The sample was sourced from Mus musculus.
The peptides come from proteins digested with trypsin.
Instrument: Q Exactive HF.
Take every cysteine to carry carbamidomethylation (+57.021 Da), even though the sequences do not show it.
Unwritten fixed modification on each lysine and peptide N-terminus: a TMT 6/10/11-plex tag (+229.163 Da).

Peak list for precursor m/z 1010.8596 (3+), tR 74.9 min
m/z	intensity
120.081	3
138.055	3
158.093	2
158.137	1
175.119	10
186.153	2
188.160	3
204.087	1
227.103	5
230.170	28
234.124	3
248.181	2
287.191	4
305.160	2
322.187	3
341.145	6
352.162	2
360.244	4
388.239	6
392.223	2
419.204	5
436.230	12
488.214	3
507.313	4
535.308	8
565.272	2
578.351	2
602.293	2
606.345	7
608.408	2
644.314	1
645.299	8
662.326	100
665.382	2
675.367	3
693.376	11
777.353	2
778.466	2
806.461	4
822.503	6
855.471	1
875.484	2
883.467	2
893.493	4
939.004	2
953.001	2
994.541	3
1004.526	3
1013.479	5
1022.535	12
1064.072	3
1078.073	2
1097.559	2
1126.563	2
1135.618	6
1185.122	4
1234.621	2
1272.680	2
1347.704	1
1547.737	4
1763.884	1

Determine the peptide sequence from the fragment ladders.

In neutral form, the 3+ precursor at m/z 1010.8596 has a mass of 3029.557 Da.

y series, read from the C-terminus, beginning at water plus a proton (19.018):
y1 175.119: +156.101 = R
y2 322.187: +147.068 = F
y3 436.230: +114.043 = N
y4 565.272: +129.042 = E
y5 662.326: +97.054 = P
y6 777.353: +115.027 = D
y8 1013.479: +236.126 = a gap that fits H + V (order open)
y9 1126.563: +113.084 = L/I
Subtracting the last y ion from MH+: 1904.00 = an unresolved gap

In the b series, reading runs from the N-terminus and begins at a proton (1.007):
b1 287.191: +286.184 = G with the terminal +229.16
b2 388.239: +101.048 = T
b3 535.308: +147.069 = F
b4 606.345: +71.037 = A
b5 693.376: +87.031 = S
b6 806.461: +113.085 = L/I
b7 893.493: +87.032 = S
b8 1022.535: +129.042 = E
b9 1135.618: +113.083 = L/I
b10 1272.680: +137.062 = H
b12 1547.737: +275.057 = a gap that fits C(+57.02) + D (order open)

Between the cleavages of b 1547.737 and y 1126.563, by the precursor mass: 357.27 = K(+229.16)

So far the sequence reads GTFASLSELH(275.057 Da)KL(236.126 Da)DPENFR, with masses in place of the unread parts. Leu and Ile weigh the same, so both are written L.

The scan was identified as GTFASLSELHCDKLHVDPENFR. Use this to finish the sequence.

C[+57.0215]D accounts for the 275.057 gap (calc. 275.058).
HV accounts for the 236.126 gap (calc. 236.127).
Peptide mass: 3029.543 Da (calculated).

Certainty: 99%
Annotation: [(120.081, "imm. F"), (158.093, "y1-NH3"), (175.119, "y1"), (227.103, "int. PE"), (230.170, "intact tag"), (287.191, "b1"), (305.160, "y2-NH3"), (322.187, "y2"), (341.145, "int. PEN"), (352.162, "int. HVD"), (360.244, "a2"), (388.239, "b2"), (419.204, "y3-NH3"), (436.230, "y3"), (488.214, "int. PENF"), (507.313, "a3"), (535.308, "b3"), (565.272, "y4"), (578.351, "a4"), (606.345, "b4"), (608.408, "int. KLH"), (644.314, "y5-H2O"), (645.299, "y5-NH3"), (662.326, "y5"), (665.382, "a5"), (675.367, "b5-H2O"), (693.376, "b5"), (777.353, "y6"), (778.466, "a6"), (806.461, "b6"), (875.484, "b7-H2O"), (893.493, "b7"), (953.001, "b13²⁺"), (994.541, "a8"), (1004.526, "b8-H2O"), (1013.479, "y8"), (1022.535, "b8"), (1078.073, "b15²⁺"), (1126.563, "y9"), (1135.618, "b9"), (1185.122, "b17²⁺"), (1272.680, "b10"), (1547.737, "b12")]